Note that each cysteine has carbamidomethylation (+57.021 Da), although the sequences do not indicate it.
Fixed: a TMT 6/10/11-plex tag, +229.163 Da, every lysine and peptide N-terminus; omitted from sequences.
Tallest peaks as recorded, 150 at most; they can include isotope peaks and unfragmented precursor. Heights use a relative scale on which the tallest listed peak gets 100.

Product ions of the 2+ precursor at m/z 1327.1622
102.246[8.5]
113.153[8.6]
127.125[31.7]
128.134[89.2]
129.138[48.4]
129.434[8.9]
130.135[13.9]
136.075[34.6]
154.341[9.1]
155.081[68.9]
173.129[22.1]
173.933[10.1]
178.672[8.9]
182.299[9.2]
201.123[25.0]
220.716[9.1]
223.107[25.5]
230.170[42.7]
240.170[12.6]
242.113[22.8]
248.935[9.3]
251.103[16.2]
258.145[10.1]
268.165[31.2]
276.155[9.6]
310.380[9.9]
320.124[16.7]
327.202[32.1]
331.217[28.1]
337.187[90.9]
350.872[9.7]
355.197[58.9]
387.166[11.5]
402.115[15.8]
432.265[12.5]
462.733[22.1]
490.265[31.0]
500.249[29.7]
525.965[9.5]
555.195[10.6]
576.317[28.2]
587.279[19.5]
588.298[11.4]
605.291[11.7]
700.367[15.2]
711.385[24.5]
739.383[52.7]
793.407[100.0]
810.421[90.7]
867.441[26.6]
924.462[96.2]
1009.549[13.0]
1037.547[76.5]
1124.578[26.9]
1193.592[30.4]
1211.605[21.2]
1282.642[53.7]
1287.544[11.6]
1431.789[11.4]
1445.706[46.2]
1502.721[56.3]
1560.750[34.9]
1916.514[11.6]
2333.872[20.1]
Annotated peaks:
- 276.16: y3 +SLG
- 793.41: y8
- 331.22: b1 +T
- 432.27: b2 +T
- 576.32: b4 +SG
- 739.38: b5 +Y
- 810.42: b6 +A
- 867.44: b7 +G
- 924.46: b8 +G
- 1037.55: b9 +L
- 1124.58: b10 +S
- 1211.61: b11 +S
- 1282.64: b12 +A
- 1445.71: b13 +Y
- 1502.72: b14 +G
- 258.15: y3-18
- 1193.59: b11-18
- 711.39: a5
- 1009.55: a9
- 155.08: internal PG
- 173.13: internal LS-28
- 201.12: internal LS
- 223.11: internal SY-28
- 242.11: internal SPG
- 251.10: internal SY
- 268.17: internal PGL
- 355.20: internal SPGL
- 605.29: internal PGLSYS
- 136.08: immonium Y
- 230.17: cleaved tag
- 127.13: reporter
- 128.13: reporter
- 129.14: reporter
- 130.14: reporter
Proposed peptides:
  TTSGYAGGLSSAYGGLTSPGLSYSLG (0.99)
Modified residues: only the fixed ones | Molecular formula: C114[13C]4H182N27[15N]O41 | Calculated mass: 2652.3122 Da | Matched intensity: 72% | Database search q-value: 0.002 | Taxon: Homo sapiens | Specificity: one end was not made by the enzyme

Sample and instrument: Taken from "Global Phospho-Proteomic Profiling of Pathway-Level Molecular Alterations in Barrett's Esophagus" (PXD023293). Source organism: Homo sapiens. Sample conditions: material: esophageal biopsy; multiplexed: Barrett's esophagus, paired adjacent normal and non-Barrett's control biopsies. Digested with trypsin. Which instrument? Q Exactive HF-X. Peaks come from MaxQuant's processed lists, in which most multiply charged fragments are given as 1+.